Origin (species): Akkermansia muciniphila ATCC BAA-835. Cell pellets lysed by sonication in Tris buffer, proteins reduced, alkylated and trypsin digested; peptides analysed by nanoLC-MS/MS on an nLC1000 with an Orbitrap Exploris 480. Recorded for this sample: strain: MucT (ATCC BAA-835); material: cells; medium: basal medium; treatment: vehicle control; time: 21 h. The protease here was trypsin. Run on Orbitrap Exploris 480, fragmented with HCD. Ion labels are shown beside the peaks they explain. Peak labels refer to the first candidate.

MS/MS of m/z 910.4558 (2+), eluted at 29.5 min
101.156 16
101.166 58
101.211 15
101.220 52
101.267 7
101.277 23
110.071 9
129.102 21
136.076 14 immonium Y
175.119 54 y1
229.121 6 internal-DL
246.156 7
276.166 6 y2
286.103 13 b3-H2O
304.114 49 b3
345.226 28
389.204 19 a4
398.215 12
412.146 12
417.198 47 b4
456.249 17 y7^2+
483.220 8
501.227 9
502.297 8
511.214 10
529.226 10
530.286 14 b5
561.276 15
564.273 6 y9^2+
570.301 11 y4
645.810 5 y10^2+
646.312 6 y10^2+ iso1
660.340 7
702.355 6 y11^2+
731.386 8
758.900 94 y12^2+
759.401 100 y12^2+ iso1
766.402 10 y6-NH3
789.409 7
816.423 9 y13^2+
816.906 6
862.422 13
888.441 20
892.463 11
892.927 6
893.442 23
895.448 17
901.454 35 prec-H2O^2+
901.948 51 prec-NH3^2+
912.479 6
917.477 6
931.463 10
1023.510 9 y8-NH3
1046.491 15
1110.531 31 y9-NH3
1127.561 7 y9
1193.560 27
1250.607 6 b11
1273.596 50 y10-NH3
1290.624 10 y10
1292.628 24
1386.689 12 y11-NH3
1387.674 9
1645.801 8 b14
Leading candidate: STDLIYSEQGRFFTR, 0.99
Chemical formula: C81H122N22O26; Error: +3.8 ppm; Order not shown by the fragments: S1-T2, S7-E8, Q9-R11
Probable co-eluting peptide: EADGGVVFDAEAVYGKGH [z=2] - 398.22 y4; 529.23 b6; 561.28 y5; 731.39 y7; 931.46 y9; 1046.49 y10; 1193.56 y11; 1292.63 y12